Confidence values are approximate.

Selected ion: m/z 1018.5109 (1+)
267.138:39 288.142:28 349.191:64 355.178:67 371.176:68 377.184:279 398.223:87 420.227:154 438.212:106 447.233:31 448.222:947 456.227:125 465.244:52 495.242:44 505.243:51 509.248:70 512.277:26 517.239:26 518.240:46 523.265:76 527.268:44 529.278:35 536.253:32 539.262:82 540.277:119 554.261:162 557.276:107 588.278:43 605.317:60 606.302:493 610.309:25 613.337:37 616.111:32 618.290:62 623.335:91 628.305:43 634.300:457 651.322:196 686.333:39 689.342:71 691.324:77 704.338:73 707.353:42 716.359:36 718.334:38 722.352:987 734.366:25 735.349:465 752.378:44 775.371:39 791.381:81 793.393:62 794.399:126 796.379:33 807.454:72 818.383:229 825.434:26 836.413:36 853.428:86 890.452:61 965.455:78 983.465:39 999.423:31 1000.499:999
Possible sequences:
  QPAPAWTTF - high, 99%
PTMs: none; Elemental formula: C49H67N11O13; Mass error: +11.4 ppm; Cleavages seen: 7 of 8; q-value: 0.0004; From protein: Solute carrier family 53 member 1 (XPR1, Q9UBH6); Taxon: Homo sapiens; Observed mass: 1017.504 Da; Order not fixed by the main ion series: P4-A5
Peak labels:
1000.499  precursor-H2O+
722.352  y6+
448.222  b5-NH3+
735.349  b7-NH3+
634.300  b6-NH3+
377.184  b4-NH3+
651.322  b6+
554.261  y4+
456.227  internal-PAWT
557.276  internal-PAWTT
623.335  a6+
853.428  b8+
523.265  internal-PAPAW
704.338  y6-H2O+
355.178  internal-PAW
793.393  y7+
890.452  y8+
465.244  b5+
752.378  b7+
267.138  y2+
775.371  y7-H2O+
836.413  b8-NH3+
536.253  y4-H2O+
447.233  b5-H2O+
825.434  a8+
734.366  b7-H2O+

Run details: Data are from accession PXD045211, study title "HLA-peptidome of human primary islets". The sample was taken from Homo sapiens. Recorded for this sample: material: pancreatic islets; clinical group: non-diabetic donor; treatment: none (untreated); extract: HLA class I-bound peptides (W6/32 immunoprecipitation). The analysis was done without digesting the sample with a protease. Instrument | timsTOF SCP.